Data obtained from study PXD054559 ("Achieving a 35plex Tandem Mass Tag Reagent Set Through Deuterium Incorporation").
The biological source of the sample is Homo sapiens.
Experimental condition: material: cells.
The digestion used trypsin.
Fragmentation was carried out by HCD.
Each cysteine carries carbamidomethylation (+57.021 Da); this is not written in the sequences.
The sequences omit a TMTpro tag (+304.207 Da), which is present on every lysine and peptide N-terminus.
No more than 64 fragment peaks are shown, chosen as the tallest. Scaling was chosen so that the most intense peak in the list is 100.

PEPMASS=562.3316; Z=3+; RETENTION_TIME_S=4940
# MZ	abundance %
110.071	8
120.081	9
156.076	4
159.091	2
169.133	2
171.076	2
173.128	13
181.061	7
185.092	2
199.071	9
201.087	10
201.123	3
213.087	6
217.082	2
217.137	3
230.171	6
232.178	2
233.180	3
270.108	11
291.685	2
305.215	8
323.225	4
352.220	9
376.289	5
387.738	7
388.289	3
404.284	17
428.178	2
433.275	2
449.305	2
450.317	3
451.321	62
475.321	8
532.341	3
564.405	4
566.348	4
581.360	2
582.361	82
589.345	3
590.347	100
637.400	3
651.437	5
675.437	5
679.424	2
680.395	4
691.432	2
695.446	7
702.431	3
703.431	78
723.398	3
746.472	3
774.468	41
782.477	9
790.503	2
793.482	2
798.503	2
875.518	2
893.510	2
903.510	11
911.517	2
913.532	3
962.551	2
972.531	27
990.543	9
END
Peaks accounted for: 173.128: int(SI-CO) | 199.071: int(ES-H2O) | 201.087: int(AE) | 201.123: int(SI) | 217.082: int(ES) | 291.685: y2(2+) | 305.215: cleaved tag | 376.289: a1 | 404.284: b1 | 451.321: y1 | 475.321: b2 | 582.361: y2 | 590.347: b3 | 675.437: a4 | 695.446: y3 | 703.431: b4 | 746.472: a5 | 774.468: b5 | 782.477: y4 | 875.518: a6 | 893.510: y5-H2O | 903.510: b6 | 911.517: y5 | 962.551: a7 | 972.531: b7-H2O | 990.543: b7
Candidates, best first:
  VADLAESIMK [99%]
PTMs: only the fixed ones | Chemical formula: C62[13C]14H131N13[15N]4O22S | Matched intensity: 78% | Bonds covered: 9 of 9 | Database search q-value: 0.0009 | From protein: L-lactate dehydrogenase A chain (LDHA, P00338) | Protein positions: 256-265 | Organism: Homo sapiens | Measured neutral mass: 1683.973 Da | Residues whose order the peaks leave open: none